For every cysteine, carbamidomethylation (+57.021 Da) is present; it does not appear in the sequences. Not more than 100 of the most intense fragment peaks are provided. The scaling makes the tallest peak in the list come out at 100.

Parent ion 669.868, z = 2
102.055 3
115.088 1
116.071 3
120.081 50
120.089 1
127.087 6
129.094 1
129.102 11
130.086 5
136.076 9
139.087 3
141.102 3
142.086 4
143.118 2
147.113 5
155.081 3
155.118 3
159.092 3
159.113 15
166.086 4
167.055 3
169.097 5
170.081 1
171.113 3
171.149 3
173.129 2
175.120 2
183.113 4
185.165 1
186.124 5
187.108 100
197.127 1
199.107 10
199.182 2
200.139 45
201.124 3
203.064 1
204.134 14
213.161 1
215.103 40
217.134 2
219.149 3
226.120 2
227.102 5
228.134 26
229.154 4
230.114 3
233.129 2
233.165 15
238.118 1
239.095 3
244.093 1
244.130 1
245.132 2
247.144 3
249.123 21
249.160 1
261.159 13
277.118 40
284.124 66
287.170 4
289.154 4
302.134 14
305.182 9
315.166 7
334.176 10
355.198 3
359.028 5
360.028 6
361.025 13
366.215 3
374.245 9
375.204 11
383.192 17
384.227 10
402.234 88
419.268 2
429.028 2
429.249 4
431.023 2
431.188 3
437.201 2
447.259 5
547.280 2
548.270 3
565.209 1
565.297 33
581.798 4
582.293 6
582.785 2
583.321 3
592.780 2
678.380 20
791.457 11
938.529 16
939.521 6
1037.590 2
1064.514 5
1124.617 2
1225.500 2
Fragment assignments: y1 +K at 147.113 | y2 +G at 204.134 | y3 +T at 305.182 | y4 +P at 402.234 | y5 +Y at 565.297 | y6 +L at 678.380 | y7 +I at 791.457 | y8 +F at 938.529 | y9 +V at 1037.590 | b2 +DV at 215.103 | b3 +S at 302.134 | b5 +VF at 548.270 | y1-H2O at 129.102 | y1-NH3 at 130.086 | y2-H2O at 186.124 | y3-H2O at 287.170 | y4-H2O at 384.227 | y5-H2O at 547.280 | b3-H2O at 284.124 | b4-H2O at 383.192 | a2 at 187.108 | internal PT-CO at 171.113 | internal PT at 199.107 | internal VF-CO at 219.149 | internal FI-CO at 233.165 | internal VF at 247.144 | internal FI at 261.159 | internal SVF at 334.176 | internal FIL at 374.245 | internal SVFI at 447.259 | immonium F at 120.081 | immonium Y at 136.076
Best hit: DVSVFILYPTGK (very high)
Mods: none | Chemical formula: C64H99N13O18 | Calculated monoisotopic mass: 1337.7231 Da | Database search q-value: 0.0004 | Protein match: Threonine synthase (DASC09_055930, A0AAV5QU10) | Precursor neutral mass: 1337.721 Da | Order not shown by the fragments: D1-V2

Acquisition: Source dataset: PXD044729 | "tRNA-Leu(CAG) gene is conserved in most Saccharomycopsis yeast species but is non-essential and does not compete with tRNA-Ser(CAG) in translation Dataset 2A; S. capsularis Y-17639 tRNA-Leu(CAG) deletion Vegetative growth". Sample origin: Saccharomycopsis capsularis. Cells from YPD agar (3 days, 25°C) lysed and digested with LysC/trypsin using the Preomics iST kit (whole lysate or iST fractionation); C18 nanoLC with an ACN gradient; Q Exactive data-dependent top-12 HCD acquisition. Sample details: strain: NRRL Y-17639; genotype: tRNA-Leu(CAG) deletion; material: cells; medium: YPD agar; time: 3 days vegetative growth. The peptides come from proteins digested with trypsin. Acquisition was done on Q Exactive. Where isotope peaks gave a fragment's charge, it was converted to its singly charged m/z.